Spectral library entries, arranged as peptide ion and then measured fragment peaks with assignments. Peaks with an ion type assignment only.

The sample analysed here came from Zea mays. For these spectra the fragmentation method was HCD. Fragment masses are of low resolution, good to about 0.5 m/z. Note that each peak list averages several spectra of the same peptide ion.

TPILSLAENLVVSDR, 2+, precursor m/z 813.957
157.1 (7) [y1-H2O], 171.2 (22) [a2], 175.1 (35) [y1], 199.2 (33) [b2], 272.3 (7) [y2-H2O], 284.2 (6) [a3], 294.2 (16) [b3-H2O], 312.3 (50) [b3],
360.2 (8) [y3-NH3], 377.2 (12) [y3], 397.4 (10) [a4], 407.4 (6) [b4-H2O], 425.4 (21) [b4], 426.4 (6) [b4 isotope], 466.4 (5) [y8++], 476.3 (21) [y4],
477.4 (6) [y4 isotope], 494.4 (16) [b5-H2O], 512.4 (15) [b5], 575.4 (13) [y5], 607.5 (7) [b6-H2O], 688.4 (10) [y6], 696.5 (9) [b7], 802.6 (22) [y7],
803.6 (6) [y7 isotope], 931.6 (32) [y8], 932.6 (9) [y8 isotope], 984.7 (6) [y9-H2O], 1002.6 (71) [y9], 1003.7 (24) [y9 isotope], 1052.7 (7) [b10], 1115.7 (35) [y10],
1116.8 (15) [y10 isotope], 1184.7 (7) [y11-H2O], 1202.7 (100) [y11], 1203.8 (39) [y11 isotope], 1297.9 (6) [y12-H2O], 1315.8 (52) [y12], 1316.8 (24) [y12 isotope], 1428.9 (19) [y13],
1429.9 (7) [y13 isotope]
Confidence in the match: 0.99

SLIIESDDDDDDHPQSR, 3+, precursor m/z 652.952
157.1 (6) [y1-H2O], 173.1 (82) [a2], 175.2 (15) [y1], 201.1 (66) [b2], 262.2 (9) [y2], 314.3 (28) [b3], 390.3 (9) [y3], 470.3 (6) [y4-NH3],
485.4 (10) [y8++], 487.3 (100) [y4], 488.3 (21) [y4 isotope], 543.0 (14) [y9++], 600.5 (17) [y10++], 624.4 (40) [y5], 657.7 (14) [y11++], 692.4 (13) [y12-H2O++],
701.5 (57) [y12++], 739.5 (10) [y6], 757.0 (42) [y13-H2O++], 766.0 (54) [y13++], 822.6 (42) [y14++], 854.5 (11) [y7], 879.1 (9) [y15++], 969.5 (11) [y8],
1084.6 (11) [y9], 1199.5 (7) [y10], 1401.6 (13) [y12], 1402.7 (7) [y12 isotope]
Confidence in the match: 0.99

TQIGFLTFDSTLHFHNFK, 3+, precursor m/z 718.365
230.1 (100) [b2], 294.2 (11) [y2], 343.1 (9) [b3], 400.3 (5) [b4], 408.2 (13) [y3], 415.3 (5) [y6++], 519.3 (4) [a5], 829.4 (20) [y6],
830.4 (11) [y6 isotope], 953.7 (9) [y16-H2O++], 962.7 (38) [y16++], 1130.5 (12) [y9], 1245.6 (21) [y10], 1246.5 (10) [y10 isotope], 1392.7 (20) [y11], 1493.7 (11) [y12]
Confidence in the match: 0.99